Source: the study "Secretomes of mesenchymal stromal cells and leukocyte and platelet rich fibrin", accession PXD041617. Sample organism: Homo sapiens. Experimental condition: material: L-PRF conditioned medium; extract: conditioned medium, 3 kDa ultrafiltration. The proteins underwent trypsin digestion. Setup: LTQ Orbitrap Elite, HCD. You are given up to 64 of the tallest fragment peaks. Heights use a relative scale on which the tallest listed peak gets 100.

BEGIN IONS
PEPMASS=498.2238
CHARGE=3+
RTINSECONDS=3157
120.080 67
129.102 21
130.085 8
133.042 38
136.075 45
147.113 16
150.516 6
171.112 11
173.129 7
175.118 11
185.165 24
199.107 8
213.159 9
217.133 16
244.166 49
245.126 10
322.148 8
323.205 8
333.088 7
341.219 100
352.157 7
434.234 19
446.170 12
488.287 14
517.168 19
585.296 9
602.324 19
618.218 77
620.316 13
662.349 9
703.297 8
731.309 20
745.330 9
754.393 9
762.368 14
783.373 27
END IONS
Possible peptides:
  TPSC(+57.02)GDIC(+57.02)NFPPK	near certain
Mods: carbamidomethylation on C4 and carbamidomethylation on C8; Molecular formula: C63H97N17O21S2; Calculated mass: 1491.6486 Da; Precursor mass error: +0.6 ppm; Cleavages seen: 9 of 12; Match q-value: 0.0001; Protein match: C4b-binding protein alpha chain (C4BPA, P04003); Protein positions: 419-431; Protein's organism: Homo sapiens; Precursor neutral mass: 1491.650 Da; Order not shown by the fragments: T1-P2, S3-C4, G5-D6
Fragment annotation:
y1: 147.113
y2: 244.166
y3: 341.219
y3++: 171.112
y4: 488.287
y5: 602.324
y6: 762.368
b2: 199.107
b4: 446.170
b6: 618.218
b7: 731.309
y1-H2O: 129.102
y1-NH3: 130.085
y3-H2O: 323.205
y6-NH3: 745.330
internal-C(+57.02)GD: 333.088
internal-PSC(+57.02)GD: 517.168
imm. F: 120.080
imm. C(cam): 133.042